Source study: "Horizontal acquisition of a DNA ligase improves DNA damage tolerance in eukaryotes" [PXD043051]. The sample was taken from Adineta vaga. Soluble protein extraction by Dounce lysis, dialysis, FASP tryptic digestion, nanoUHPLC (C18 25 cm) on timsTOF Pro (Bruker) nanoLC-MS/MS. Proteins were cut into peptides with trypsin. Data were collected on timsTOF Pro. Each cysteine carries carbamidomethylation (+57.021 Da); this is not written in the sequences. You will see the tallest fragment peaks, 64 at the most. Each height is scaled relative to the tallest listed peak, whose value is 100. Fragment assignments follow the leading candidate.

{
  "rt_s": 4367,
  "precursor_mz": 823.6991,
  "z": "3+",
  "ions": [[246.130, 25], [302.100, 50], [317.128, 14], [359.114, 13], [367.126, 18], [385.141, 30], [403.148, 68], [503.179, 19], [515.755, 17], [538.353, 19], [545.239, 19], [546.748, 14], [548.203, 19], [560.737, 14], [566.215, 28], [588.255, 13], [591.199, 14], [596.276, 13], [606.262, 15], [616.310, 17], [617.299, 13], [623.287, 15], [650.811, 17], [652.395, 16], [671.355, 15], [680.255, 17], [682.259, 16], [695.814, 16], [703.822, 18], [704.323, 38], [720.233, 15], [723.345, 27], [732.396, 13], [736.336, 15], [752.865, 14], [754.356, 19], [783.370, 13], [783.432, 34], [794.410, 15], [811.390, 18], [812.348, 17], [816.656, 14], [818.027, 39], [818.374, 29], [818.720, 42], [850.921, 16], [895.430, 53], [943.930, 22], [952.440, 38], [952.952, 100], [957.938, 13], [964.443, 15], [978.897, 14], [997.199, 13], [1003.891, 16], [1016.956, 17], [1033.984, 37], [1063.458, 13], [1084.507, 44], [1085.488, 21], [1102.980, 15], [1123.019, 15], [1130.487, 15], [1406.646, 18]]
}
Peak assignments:
- 538.353: y4
- 652.395: y5 +N
- 783.432: y6 +M
- 1406.646: y11
- 703.822: y11++
- 895.430: y15++
- 1033.984: y17++ +YN
- 1084.507: y18++ +T
- 723.345: y18+++
- 302.100: b3 +N[+0.9840]GE
- 403.148: b4 +T
- 566.215: b5 +Y
- 680.255: b6 +N
- 385.141: b4-H2O
- 548.203: b5-H2O
- 818.027: precursor-NH3+++
Best candidate: N[+0.9840]GETYNGNLVSCDNFMNIHLR [very likely]
Mods: deamidation on N1
Precursor mass error: -3.8 ppm
Explained intensity: 36%
Protein: U6 snRNA-associated Sm-like protein LSm4 (LSM4, A0A814GF77)
Neutral mass: 2468.075 Da
Residues the ladder does not order: N1-E3, G7-V10, S11-F15, I18-R21